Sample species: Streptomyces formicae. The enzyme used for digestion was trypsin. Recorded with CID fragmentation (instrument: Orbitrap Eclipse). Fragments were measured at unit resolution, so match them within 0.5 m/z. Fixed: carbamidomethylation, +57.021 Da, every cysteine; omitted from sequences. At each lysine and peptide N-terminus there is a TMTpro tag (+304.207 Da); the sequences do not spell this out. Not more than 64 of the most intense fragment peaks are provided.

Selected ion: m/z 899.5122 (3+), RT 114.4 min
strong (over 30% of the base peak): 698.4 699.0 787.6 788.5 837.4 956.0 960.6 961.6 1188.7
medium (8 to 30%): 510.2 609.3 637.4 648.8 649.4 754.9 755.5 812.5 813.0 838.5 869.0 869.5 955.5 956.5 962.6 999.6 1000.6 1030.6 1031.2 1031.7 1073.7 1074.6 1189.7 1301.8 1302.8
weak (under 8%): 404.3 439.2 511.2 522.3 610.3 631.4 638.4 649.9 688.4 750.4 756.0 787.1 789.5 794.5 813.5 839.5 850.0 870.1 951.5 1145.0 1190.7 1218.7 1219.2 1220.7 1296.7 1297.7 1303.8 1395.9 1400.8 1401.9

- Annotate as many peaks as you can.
  - 404.3: b1
- 522.3: y4
- 631.4: b3
- 637.4: y5
- 638.4: y5 isotope
- 688.4: b4
- 698.4: b11(2+)
- 750.4: y6
- 754.9: b12(2+)
- 787.6: b5
- 788.5: b5 isotope
- 812.5: b13(2+)
- 869.0: b14(2+)
- 956.0: y17(2+)
- 960.6: y8
- 961.6: y8 isotope
- 999.6: b7
- 1000.6: b7 isotope
- 1030.6: b17(2+)
- 1073.7: y9
- 1074.6: y9 isotope
- 1188.7: y10
- 1189.7: y10 isotope
- 1296.7: b10
- 1297.7: b10 isotope
- 1301.8: y11
- 1395.9: b11
- 1400.8: y12

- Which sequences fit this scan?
  VQVGVPDPEAVIDLPLIDLFSR [confident]

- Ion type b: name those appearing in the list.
  b1, b3, b4, b5, b7, b10, b11, b12, b13, b14 and b17.

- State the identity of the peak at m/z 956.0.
  The signal at m/z 956.0 corresponds to y17(2+), namely the last 17 residues (PDPEAVIDLPLIDLFSR), charge 2+.

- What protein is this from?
  Formaldehyde dehydrogenase MscR, NAD/mycothiol-dependent / S-nitrosomycothiol reductase MscR (KY5_1139, A0A291Q3T2), residues 276 to 297.